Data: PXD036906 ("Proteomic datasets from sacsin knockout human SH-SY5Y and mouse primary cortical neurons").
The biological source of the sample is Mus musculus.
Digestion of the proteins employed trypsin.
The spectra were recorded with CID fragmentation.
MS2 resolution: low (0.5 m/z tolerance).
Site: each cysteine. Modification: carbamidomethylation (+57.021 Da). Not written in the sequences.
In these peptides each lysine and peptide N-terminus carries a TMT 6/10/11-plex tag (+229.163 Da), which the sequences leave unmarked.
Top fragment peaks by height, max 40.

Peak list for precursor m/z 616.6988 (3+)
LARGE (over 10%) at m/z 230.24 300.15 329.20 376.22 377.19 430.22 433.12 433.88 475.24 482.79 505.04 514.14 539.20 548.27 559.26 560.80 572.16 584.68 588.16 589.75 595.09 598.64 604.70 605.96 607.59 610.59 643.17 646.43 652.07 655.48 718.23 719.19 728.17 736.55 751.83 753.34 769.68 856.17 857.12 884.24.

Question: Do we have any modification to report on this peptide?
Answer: No modification to report.

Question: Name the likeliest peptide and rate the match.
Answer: LSNLAHVMTLYK
Match probability: 0.99

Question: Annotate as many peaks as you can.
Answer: 329.20 b4++ | 376.22 y1 | 377.19 y1 13C | 430.22 b2 | 433.12 b6++ | 482.79 b7++ | 539.20 y2 | 548.27 b8++ | 560.80 y7++ | 598.64 b9++ | 610.59 p-H2O+++ | 652.07 y3 | 655.48 b10++ | 736.55 b11++ | 753.34 y4 | 884.24 y5